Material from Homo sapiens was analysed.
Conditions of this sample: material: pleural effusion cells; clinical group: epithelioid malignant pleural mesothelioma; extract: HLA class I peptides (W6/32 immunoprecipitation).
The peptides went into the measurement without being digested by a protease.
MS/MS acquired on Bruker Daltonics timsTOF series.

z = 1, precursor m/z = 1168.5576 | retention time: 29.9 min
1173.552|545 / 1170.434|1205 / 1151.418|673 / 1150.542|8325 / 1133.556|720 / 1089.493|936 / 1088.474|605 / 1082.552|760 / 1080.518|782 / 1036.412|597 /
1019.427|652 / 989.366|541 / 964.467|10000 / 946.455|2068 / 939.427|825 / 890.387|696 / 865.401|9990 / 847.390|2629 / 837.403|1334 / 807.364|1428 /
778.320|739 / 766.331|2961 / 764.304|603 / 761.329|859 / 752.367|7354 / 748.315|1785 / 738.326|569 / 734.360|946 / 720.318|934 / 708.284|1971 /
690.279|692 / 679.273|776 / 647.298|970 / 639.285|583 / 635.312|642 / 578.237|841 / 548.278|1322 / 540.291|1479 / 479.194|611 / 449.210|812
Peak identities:
540.29 y_4
752.37 y_6 +PD
766.33 b_7
865.40 b_8 +V
964.47 b_9 +V
734.36 y_6-H2O
748.32 b_7-H2O
847.39 b_8-H2O
946.46 b_9-H2O
738.33 a_7
837.40 a_8
1150.54 precursor-H2O
449.21 internal VPDH
548.28 internal PDHVV
Peptide: ETSVPDHVVW
Assignment confidence: very strong
PTMs: none | Elemental formula: C53H77N13O17 | Mass error: -4.9 ppm | Intensity explained: 71% | Bond coverage: 5 of 9 | Neutral mass: 1167.550 Da